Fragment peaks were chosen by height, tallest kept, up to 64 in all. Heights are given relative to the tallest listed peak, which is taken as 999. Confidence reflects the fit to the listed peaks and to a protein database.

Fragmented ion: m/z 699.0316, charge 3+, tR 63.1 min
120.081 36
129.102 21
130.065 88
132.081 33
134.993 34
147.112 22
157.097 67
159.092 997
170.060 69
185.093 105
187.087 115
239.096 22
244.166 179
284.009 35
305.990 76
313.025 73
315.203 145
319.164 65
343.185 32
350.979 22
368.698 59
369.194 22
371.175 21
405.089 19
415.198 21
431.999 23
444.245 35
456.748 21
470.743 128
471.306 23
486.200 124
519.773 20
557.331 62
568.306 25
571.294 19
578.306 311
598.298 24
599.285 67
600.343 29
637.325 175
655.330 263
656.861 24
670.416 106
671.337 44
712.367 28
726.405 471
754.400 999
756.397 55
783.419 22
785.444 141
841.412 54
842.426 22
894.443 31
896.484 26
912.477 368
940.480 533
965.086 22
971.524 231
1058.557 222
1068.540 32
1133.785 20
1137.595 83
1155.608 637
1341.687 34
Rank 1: RWPGASVWPSWDLLEAPK
ID confidence: 99%
Not ruled out: none
Mods: none
Share of listed intensity explained: 82%
Backbone bonds with an ion: 14 of 17
Protein match: Cytoplasmic polyadenylation element-binding protein 1 (CPEB1, Q9BZB8)
Residues: 253-270
Observed mass: 2094.073 Da
Assignments: 147.112 y1 | 244.166 y2 | 315.203 y3 | 444.245 y4 | 557.331 y5 | 670.416 y6 | 785.444 y7 | 971.524 y8 | 1058.557 y9 | 1155.608 y10 | 578.306 y10^2+ | 1341.687 y11 | 671.337 y11^2+ | 343.185 b2 | 568.306 b5 | 655.330 b6 | 754.400 b7 | 940.480 b8 | 470.743 b8^2+ | 129.102 y1-H2O | 1137.595 y10-H2O | 712.367 y12-NH3^2+ | 637.325 b6-H2O | 319.164 b6-H2O^2+ | 368.698 b7-H2O^2+ | 369.194 b7-NH3^2+ | 726.405 a7 | 157.097 int PS-CO | 185.093 int PS | 371.175 int WPS | 415.198 int WDL | 486.200 int PSWD | 598.298 int PGASVW | 599.285 int PSWDL | 159.092 Imm-W

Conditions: This one is from Homo sapiens. Proteins were proteolysed with trypsin. Fragmentation was carried out by HCD.